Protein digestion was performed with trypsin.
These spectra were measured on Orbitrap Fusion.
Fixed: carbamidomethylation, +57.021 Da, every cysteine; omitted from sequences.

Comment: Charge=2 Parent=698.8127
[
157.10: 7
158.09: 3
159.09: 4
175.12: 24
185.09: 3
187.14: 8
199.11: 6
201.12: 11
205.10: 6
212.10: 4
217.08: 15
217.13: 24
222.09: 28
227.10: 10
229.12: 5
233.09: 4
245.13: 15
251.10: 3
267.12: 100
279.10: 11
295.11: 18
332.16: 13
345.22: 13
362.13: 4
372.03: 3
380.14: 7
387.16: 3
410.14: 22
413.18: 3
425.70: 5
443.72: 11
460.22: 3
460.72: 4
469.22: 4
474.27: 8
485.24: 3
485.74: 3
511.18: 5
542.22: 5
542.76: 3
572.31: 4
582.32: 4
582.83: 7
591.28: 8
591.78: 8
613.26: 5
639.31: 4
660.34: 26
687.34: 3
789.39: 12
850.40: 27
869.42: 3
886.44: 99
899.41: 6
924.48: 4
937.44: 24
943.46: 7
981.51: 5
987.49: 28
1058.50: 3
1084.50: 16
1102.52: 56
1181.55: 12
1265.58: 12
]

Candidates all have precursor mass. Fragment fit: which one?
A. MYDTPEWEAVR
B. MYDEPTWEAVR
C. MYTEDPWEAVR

MYDTPEWEAVR, choice A. Matched b and y ions stand at 13 for A, 9 for B and 7 for C.

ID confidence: 99%
Assignments:
175.12,y(1) +R
345.22,y(3) +AV
474.27,y(4) +E
660.34,y(5) +W
789.39,y(6) +E
886.44,y(7) +P
443.72,y(7)²⁺
987.49,y(8) +T
1102.52,y(9) +D
1265.58,y(10) +Y
295.11,b(2) +MY
410.14,b(3) +D
511.18,b(4) +T
158.09,y(1)-NH3
869.42,y(7)-NH3
485.24,y(8)-H2O²⁺
1084.50,y(9)-H2O
542.76,y(9)-H2O²⁺
267.12,a(2)
199.11,internal TP
217.08,internal DT
227.10,internal PE
251.10,internal YD-CO
279.10,internal YD
362.13,internal YDT-H2O
380.14,internal YDT
387.16,internal WEA
413.18,internal PEW
542.22,internal PEWE
613.26,internal PEWEA
159.09,W immonium
485.74,y(8)-H2O²⁺ isotope
Another precursor seems to contribute: LTPFSPNSETFR (2+, m/z 698.35): y(5) 639.31, y(7) 850.40, y(8) 937.44, y(10) 1181.55